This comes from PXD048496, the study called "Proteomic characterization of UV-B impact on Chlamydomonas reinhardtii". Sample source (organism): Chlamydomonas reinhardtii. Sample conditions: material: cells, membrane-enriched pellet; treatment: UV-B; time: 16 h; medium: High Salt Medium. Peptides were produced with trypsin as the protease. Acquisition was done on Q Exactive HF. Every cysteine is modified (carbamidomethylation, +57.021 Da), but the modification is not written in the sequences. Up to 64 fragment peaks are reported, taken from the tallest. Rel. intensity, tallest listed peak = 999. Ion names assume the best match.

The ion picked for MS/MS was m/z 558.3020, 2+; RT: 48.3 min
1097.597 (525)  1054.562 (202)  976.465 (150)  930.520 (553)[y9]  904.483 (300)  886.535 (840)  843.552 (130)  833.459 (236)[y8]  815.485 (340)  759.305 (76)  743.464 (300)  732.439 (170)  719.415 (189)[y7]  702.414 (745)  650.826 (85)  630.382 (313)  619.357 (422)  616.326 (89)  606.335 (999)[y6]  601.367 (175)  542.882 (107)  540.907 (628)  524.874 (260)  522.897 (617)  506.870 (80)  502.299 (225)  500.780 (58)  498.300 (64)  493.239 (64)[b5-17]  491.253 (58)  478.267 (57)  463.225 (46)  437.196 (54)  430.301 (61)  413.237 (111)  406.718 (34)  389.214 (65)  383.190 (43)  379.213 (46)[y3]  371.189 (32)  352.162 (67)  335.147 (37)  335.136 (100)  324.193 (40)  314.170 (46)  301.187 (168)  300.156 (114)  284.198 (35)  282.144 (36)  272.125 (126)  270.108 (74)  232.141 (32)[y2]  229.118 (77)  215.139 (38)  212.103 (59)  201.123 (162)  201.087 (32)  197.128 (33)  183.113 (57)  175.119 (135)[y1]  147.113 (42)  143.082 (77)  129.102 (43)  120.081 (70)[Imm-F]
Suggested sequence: QGPNLGGLFGR
Confidence: almost certain, 99%
Mods: none | Calculated monoisotopic mass: 1114.5883 Da | Error: +1.0 ppm | Explained intensity: 21% | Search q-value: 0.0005 | Source protein: Cytochrome c (CYC1, P15451) | Location: 37-47 | Taxon: Chlamydomonas reinhardtii
Likely also present: AAEVLAEVLAK [z=2] - b2 143.082; y1 147.113; b3 272.125; b4 371.189; y4 430.301; y6 630.382; y7 743.464